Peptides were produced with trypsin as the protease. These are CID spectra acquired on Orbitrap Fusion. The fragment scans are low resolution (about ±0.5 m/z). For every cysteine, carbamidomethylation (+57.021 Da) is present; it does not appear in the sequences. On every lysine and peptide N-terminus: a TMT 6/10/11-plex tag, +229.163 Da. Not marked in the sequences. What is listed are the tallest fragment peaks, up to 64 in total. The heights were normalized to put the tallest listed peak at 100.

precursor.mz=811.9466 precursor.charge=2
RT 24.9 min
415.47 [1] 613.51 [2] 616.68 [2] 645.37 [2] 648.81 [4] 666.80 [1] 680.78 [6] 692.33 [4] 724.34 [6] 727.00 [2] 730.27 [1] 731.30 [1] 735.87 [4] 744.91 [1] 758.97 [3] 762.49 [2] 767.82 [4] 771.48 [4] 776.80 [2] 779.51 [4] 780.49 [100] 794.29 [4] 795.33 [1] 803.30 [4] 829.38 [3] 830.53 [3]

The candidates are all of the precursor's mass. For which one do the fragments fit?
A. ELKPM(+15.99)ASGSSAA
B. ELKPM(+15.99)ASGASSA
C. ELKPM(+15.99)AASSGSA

B. Count of matched b and y ions: 5 for A, 7 for B and 4 for C.

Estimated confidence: 0.99
Assignments: y(9) at 794.29, y(9) M+1 at 795.33, b(3) at 829.38